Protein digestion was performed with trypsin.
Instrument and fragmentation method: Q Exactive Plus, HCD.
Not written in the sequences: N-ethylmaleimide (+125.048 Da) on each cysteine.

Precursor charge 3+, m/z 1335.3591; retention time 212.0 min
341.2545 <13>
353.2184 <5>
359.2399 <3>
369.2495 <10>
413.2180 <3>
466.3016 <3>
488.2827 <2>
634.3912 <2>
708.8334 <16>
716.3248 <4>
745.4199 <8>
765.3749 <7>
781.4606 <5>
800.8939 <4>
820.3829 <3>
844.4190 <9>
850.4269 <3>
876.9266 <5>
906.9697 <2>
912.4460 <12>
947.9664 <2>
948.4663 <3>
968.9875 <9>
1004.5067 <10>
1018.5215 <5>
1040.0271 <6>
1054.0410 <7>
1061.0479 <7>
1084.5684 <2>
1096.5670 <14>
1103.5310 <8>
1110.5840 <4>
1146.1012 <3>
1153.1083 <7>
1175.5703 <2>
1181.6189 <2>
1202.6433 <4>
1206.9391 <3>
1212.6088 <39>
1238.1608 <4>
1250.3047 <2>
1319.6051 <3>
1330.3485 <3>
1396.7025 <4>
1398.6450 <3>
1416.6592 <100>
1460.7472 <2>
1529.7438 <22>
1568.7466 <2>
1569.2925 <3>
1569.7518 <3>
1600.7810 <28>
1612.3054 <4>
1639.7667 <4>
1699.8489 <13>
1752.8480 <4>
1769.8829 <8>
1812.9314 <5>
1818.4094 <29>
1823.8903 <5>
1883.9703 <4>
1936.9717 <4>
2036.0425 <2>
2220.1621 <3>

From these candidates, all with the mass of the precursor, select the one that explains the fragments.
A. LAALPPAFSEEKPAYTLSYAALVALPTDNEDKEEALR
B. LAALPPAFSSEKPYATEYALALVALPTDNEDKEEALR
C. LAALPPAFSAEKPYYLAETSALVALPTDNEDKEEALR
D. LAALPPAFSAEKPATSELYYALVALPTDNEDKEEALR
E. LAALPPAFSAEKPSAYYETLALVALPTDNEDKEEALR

B; LAALPPAFSSEKPYATEYALALVALPTDNEDKEEALR. b and y ions matched in the spectrum: 28 for A, 34 for B, 28 for C, 28 for D and 29 for E.

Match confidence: 0.99
Peaks accounted for: 359.2399 (y3+) | 488.2827 (y4+) | 745.4199 (y6+) | 1103.5310 (y9+) | 1319.6051 (y11+) | 1416.6592 (y12+) | 708.8334 (y12++) | 1529.7438 (y13+) | 765.3749 (y13++) | 1600.7810 (y14+) | 800.8939 (y14++) | 1699.8489 (y15+) | 850.4269 (y15++) | 1812.9314 (y16+) | 906.9697 (y16++) | 1883.9703 (y17+) | 1396.7025 (y25++) | 1460.7472 (y26++) | 1612.3054 (y29++) | 1769.8829 (y32++) | 1818.4094 (y33++) | 1250.3047 (y34+++) | 369.2495 (b4+) | 466.3016 (b5+) | 634.3912 (b7+) | 781.4606 (b8+) | 1084.5684 (b11+) | 1936.9717 (b18+) | 968.9875 (b18++) | 1004.5067 (b19++) | 1061.0479 (b20++) | 1096.5670 (b21++) | 1153.1083 (b22++) | 1202.6433 (b23++) | 1238.1608 (b24++) | 1398.6450 (y12-H2O+) | 341.2545 (a4+) | 353.2184 (int(AALP)) | 413.2180 (int(PPAF))